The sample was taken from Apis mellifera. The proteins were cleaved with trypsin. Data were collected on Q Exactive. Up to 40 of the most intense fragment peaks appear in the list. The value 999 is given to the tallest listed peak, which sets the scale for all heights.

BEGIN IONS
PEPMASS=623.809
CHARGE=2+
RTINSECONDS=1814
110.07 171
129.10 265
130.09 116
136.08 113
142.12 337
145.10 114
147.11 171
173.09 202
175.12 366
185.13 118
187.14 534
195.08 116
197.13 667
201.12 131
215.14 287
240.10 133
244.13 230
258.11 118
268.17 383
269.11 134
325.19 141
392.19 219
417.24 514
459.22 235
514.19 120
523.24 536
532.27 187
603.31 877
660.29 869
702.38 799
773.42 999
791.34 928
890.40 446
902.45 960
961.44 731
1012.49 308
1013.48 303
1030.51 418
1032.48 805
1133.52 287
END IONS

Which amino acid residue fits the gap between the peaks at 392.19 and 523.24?
Measured gap 131.05 versus residue mass 131.04: a match to methionine (M).

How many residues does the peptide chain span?
12 residues.

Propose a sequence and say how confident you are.
ITAAVMHMGGMK
Estimated confidence: very high, 99%
Could also be: none

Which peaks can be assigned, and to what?
imm. H 110.07, y1-H2O 129.10, y1-NH3 130.09, internal TA-CO 145.10, y1 147.11, internal TA 173.09, a2 187.14, b2-H2O 197.13, b2 215.14, internal TAA 244.13, b3-H2O 268.17, internal MH 269.11, y4 392.19, y5 523.24, y6 660.29, y7 791.34, y8 890.40, y9 961.44, y10 1032.48, y11 1133.52
Apparently also in the isolation window: LTQEAVADLER, charge 2, m/z 622.83; its peaks: y1 175.12, y3 417.24, y4 532.27, y5 603.31, y6 702.38, y7 773.42, y8 902.45, y9 1030.51